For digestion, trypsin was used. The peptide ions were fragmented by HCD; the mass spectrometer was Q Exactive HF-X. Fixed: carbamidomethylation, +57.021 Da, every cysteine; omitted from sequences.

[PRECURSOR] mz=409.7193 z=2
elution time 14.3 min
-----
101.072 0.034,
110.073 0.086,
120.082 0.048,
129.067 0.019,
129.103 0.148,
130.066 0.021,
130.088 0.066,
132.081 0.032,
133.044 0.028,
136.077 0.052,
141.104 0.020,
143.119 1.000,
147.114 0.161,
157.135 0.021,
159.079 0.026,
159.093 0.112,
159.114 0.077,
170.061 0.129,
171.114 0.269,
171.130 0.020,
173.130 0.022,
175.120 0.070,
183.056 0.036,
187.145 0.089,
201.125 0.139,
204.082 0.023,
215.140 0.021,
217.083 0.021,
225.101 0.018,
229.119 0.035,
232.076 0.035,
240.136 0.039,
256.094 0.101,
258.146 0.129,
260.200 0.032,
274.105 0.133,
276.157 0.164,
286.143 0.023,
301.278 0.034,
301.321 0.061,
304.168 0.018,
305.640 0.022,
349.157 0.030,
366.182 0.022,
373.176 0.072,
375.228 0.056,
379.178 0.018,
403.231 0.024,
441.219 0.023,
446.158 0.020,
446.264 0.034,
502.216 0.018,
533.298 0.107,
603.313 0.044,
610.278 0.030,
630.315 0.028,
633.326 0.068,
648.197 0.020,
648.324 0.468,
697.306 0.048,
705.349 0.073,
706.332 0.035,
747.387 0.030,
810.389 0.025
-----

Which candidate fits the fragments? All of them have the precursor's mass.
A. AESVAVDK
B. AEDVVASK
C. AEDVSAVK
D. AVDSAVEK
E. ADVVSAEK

Answer: D, AVDSAVEK.

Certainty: 0.99
Fragment ions: 129.103: y1-H2O; 130.088: y1-NH3; 143.119: a2; 147.114: y1; 159.079: SA internal; 171.114: b2; 201.125: VE-CO internal; 229.119: VE internal; 256.094: DSA-H2O internal; 258.146: a3; 274.105: DSA internal; 276.157: y2; 286.143: b3; 373.176: b4; 375.228: y3; 446.264: y4; 533.298: y5; 630.315: y6-H2O; 648.324: y6; 747.387: y7